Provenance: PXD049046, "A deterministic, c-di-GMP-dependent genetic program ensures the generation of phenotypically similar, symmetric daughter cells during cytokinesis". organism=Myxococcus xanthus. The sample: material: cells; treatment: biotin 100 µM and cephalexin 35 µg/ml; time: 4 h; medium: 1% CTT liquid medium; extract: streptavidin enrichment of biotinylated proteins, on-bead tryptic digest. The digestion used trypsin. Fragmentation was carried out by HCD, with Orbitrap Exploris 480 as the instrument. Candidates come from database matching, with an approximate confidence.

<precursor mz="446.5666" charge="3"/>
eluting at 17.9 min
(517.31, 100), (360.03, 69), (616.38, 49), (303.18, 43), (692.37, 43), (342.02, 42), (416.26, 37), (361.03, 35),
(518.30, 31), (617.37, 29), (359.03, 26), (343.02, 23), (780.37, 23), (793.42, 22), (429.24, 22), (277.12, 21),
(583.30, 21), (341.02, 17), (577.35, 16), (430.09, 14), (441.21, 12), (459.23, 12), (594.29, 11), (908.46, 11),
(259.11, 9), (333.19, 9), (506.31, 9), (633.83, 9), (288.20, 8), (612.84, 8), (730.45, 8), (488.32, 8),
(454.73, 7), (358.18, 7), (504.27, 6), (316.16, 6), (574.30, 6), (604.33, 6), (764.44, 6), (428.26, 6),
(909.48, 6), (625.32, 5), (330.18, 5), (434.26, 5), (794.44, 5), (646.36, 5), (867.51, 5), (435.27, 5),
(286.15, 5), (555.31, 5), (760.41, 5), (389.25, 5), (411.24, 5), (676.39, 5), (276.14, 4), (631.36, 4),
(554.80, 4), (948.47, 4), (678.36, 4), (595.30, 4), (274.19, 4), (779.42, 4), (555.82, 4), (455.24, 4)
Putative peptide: ATGTVKWFNDAK
Certainty: fairly high, 90%
Next best: -
Mods: none
Elemental formula: C61H92N16O18
Calculated mass: 1336.6776 Da
Precursor mass error: +0.3 ppm
Matched intensity: 11%
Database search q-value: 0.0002
Neutral mass: 1336.678 Da
Identified fragments:
m/z 454.73: y(7)²⁺
m/z 504.27: y(8)²⁺
m/z 554.80: y(9)²⁺
m/z 574.30: y(10)-H2O²⁺
m/z 583.30: y(10)²⁺
m/z 594.29: y(5)
m/z 625.32: y(11)-NH3²⁺
m/z 633.83: y(11)²⁺
m/z 780.37: y(6)
m/z 908.46: y(7)
Likely also present: EFVTLAGR/2 at m/z 446.75, with b(2) 277.12, y(3) 303.18, y(4) 416.26, y(5) 517.31, y(6) 616.38